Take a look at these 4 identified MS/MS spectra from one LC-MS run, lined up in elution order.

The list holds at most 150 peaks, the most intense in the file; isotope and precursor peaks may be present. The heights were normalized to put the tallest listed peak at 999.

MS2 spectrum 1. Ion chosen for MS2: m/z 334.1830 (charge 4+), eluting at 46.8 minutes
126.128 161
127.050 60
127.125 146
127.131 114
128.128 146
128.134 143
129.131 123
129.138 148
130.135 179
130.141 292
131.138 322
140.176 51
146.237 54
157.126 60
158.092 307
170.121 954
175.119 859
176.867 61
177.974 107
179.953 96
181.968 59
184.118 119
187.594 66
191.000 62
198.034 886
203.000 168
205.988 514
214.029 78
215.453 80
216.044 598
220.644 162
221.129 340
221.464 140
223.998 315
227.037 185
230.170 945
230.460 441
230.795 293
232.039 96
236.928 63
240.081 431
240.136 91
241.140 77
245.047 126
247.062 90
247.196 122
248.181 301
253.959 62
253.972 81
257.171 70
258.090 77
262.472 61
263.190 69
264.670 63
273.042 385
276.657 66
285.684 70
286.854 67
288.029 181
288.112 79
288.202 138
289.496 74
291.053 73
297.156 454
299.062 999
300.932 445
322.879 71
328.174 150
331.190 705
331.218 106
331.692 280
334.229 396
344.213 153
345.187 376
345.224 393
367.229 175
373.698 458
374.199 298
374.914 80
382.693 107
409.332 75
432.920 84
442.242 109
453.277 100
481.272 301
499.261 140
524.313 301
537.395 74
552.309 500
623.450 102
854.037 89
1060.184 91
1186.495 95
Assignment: [TMT6plex]-HNAHGAGNGLR as its M+1 isotope (high)
Elemental formula: C52[13C]4H90N21[15N]O16
Calculated mass: 1331.7010 Da
Species: Homo sapiens
Annotated peaks:
175.12 y1
288.20 y2
345.22 y3
367.23 b1
184.12 b1^2
481.27 b2
552.31 b3
276.66 b3^2
345.19 b4^2
230.46 b4^3
373.70 b5^2
158.09 y1-NH3
442.24 y4-NH3
499.26 y5-NH3
382.69 y8-NH3^2
453.28 a2
524.31 a3
230.17 tag ion
126.13 reporter ion
127.13 reporter ion
127.13 reporter ion
128.13 reporter ion
128.13 reporter ion
129.13 reporter ion
129.14 reporter ion
130.14 reporter ion
130.14 reporter ion
131.14 reporter ion
230.80 b4^3+i
374.20 b5^2+i

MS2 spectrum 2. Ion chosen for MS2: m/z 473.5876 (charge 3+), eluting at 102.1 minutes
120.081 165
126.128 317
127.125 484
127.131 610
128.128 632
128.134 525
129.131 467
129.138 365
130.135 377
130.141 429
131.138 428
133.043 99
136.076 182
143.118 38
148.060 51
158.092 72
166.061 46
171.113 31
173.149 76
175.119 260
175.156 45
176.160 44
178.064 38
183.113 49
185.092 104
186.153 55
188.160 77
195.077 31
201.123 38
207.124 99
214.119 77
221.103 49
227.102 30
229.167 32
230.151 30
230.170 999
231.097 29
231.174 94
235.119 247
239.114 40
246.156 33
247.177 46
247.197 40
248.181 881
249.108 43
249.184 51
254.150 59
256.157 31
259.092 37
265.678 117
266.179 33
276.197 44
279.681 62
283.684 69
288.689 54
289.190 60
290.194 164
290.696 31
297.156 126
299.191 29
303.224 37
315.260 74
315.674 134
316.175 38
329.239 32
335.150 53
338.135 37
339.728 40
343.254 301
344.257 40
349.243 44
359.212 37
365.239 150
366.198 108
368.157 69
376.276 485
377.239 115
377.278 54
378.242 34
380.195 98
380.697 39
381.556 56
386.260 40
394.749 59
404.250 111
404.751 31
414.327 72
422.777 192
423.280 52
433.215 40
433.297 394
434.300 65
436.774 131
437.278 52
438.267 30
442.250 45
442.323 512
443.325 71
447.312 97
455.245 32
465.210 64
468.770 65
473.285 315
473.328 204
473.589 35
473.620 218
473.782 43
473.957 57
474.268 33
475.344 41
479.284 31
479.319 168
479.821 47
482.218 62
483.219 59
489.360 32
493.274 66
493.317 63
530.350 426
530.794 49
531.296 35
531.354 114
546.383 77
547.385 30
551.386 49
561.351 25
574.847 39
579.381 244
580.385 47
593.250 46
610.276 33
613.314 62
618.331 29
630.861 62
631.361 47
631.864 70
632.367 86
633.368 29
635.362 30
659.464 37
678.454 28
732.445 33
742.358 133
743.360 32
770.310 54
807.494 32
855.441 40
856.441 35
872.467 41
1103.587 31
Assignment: [TMT6plex]-LVHVEEPHTE (high)
Elemental formula: C60[13C]4H100N15[15N]O20
Calculated mass: 1417.7404 Da
Mass error: +0.4 ppm
Species: Homo sapiens
Specificity: one end was not made by the enzyme
Annotated peaks:
148.06 y1
249.11 y2
343.25 b1
442.32 b2
579.38 b3
290.19 b3^2
678.45 b4
339.73 b4^2
807.49 b5
404.25 b5^2
468.77 b6^2
231.10 y2-H2O
368.16 y3-H2O
465.21 y4-H2O
315.26 a1
414.33 a2
551.39 a3
473.59 parent^3
230.17 tag ion
126.13 reporter ion
127.13 reporter ion
127.13 reporter ion
128.13 reporter ion
128.13 reporter ion
129.13 reporter ion
129.14 reporter ion
130.14 reporter ion
130.14 reporter ion
131.14 reporter ion
231.17 tag ion+i
290.70 b3^2+i
344.26 b1+i
404.75 b5^2+i
443.33 b2+i
580.39 b3+i

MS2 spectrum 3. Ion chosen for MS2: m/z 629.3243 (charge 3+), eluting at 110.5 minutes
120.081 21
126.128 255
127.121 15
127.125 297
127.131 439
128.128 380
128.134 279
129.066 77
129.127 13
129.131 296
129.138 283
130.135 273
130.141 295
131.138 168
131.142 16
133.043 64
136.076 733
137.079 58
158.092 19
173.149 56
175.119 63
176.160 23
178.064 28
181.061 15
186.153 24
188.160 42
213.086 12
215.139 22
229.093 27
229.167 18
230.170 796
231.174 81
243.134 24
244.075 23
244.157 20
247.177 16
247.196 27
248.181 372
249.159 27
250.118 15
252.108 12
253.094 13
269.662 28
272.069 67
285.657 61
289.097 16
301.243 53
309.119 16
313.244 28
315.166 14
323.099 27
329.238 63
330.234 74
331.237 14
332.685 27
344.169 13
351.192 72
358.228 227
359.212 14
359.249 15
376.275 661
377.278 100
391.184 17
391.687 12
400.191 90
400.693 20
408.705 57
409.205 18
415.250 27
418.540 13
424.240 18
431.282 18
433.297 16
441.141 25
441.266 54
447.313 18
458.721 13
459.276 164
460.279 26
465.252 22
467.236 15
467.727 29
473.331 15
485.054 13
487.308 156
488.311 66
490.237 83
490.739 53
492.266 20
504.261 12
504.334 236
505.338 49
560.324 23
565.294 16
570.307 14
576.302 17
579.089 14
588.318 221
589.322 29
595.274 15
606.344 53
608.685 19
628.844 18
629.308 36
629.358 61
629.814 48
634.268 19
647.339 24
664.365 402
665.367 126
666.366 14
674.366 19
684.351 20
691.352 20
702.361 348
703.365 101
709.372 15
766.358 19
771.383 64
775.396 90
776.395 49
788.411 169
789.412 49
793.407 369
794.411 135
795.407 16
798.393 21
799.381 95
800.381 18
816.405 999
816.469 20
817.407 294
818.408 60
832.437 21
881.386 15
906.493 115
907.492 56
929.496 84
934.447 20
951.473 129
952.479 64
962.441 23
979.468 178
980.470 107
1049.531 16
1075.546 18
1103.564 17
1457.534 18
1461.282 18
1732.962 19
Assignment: [TMT6plex]-QTENNYLEC[Carbamidomethyl]QK[TMT6plex] as its M+1 isotope (high)
Elemental formula: C74[13C]8H131N19[15N]2O27S
Calculated mass: 1883.9453 Da
Species: Homo sapiens
Annotated peaks:
376.28 y1
504.33 y2
664.37 y3
332.69 y3^2
793.41 y4
906.49 y5
358.23 b1
459.28 b2
588.32 b3
702.36 b4
816.41 b5
979.47 b6
359.25 y1-NH3
487.31 y2-NH3
244.16 y2-NH3^2
647.34 y3-NH3
775.40 y4-H2O
441.27 b2-H2O
570.31 b3-H2O
684.35 b4-H2O
798.39 b5-H2O
799.38 b5-NH3
962.44 b6-NH3
330.23 a1
431.28 a2
560.32 a3
674.37 a4
788.41 a5
951.47 a6
215.14 int. LE-CO
229.09 int. NN
243.13 int. LE
289.10 int. C[Carbamidomethyl]Q
133.04 imm. C(cam)
136.08 imm. Y
230.17 tag ion
126.13 reporter ion
127.12 reporter ion
127.13 reporter ion
127.13 reporter ion
128.13 reporter ion
128.13 reporter ion
129.13 reporter ion
129.13 reporter ion
129.14 reporter ion
130.14 reporter ion
130.14 reporter ion
131.14 reporter ion
131.14 reporter ion
137.08 imm. Y+i
231.17 tag ion+i
331.24 a1+i
377.28 y1+i
460.28 b2+i
488.31 y2-NH3+i
505.34 y2+i
589.32 b3+i
665.37 y3+i
666.37 y3+2i
703.37 b4+i
776.40 y4-H2O+i
789.41 a5+i
794.41 y4+i
795.41 y4+2i
800.38 b5-NH3+i
817.41 b5+i
818.41 b5+2i
907.49 y5+i
952.48 a6+i
980.47 b6+i

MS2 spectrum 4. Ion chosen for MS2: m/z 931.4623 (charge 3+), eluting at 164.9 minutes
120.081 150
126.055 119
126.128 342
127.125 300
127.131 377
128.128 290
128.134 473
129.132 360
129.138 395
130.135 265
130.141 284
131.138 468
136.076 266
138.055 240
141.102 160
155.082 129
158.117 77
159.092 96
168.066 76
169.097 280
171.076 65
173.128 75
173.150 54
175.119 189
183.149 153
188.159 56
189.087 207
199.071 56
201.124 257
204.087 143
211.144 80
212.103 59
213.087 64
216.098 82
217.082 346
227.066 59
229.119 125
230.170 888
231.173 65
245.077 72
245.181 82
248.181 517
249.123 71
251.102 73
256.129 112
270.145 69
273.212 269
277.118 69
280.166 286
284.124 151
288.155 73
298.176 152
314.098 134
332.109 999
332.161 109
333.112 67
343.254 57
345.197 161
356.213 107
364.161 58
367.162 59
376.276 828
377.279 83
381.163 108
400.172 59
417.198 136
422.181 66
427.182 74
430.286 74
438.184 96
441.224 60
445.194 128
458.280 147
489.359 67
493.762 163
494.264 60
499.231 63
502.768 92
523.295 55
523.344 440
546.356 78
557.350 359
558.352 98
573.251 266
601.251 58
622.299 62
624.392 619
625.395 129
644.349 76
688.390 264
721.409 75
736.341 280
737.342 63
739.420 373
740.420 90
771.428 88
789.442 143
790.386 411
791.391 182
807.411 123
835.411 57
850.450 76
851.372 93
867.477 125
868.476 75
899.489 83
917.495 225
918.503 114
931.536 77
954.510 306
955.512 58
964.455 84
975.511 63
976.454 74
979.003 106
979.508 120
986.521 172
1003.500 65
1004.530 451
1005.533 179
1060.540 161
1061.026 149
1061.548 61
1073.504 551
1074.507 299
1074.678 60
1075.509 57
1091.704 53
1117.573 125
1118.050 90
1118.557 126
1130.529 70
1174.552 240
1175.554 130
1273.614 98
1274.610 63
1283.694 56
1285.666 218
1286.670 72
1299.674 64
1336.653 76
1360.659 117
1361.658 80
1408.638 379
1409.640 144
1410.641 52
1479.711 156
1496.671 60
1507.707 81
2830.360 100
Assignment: SEDLLDYGPFRDVPAYSQDTFK[TMT6plex] (high)
Elemental formula: C124[13C]4H187N28[15N]O41
Calculated mass: 2791.3544 Da
Mass error: +3.8 ppm
Species: Homo sapiens
Annotated peaks:
376.28 y1
523.34 y2
624.39 y3
739.42 y4
867.48 y5
954.51 y6
1117.57 y7
1285.67 y9
979.00 y15^2
1060.54 y16^2
1118.05 y17^2
217.08 b2
332.11 b3
445.19 b4
1408.64 b12
1507.71 b13
721.41 y4-H2O
850.45 y5-NH3
199.07 b2-H2O
314.10 b3-H2O
427.18 b4-H2O
189.09 a2
417.20 a4
1479.71 a13
332.16 int. PAY
120.08 imm. F
136.08 imm. Y
230.17 tag ion
126.13 reporter ion
127.13 reporter ion
127.13 reporter ion
128.13 reporter ion
128.13 reporter ion
129.13 reporter ion
129.14 reporter ion
130.14 reporter ion
130.14 reporter ion
131.14 reporter ion
231.17 tag ion+i
333.11 b3+i
377.28 y1+i
625.40 y3+i
740.42 y4+i
868.48 y5+i
955.51 y6+i
979.51 y15^2+i
1118.56 y17^2+i
1286.67 y9+i
1409.64 b12+i
1410.64 b12+2i

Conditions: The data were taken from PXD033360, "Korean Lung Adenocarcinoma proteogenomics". Material from Homo sapiens was analysed. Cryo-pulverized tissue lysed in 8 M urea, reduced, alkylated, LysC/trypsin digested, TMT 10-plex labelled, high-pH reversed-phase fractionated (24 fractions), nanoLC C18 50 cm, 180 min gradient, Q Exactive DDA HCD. Sample details: material: lung tissue; clinical group: never-smoker lung adenocarcinoma without EGFR or ALK alteration; extract: tryptic peptides, high-pH reversed-phase fraction, global proteome; fraction: 1. Digestion was done with trypsin. Fragment spectra were generated by HCD and measured on Q Exactive.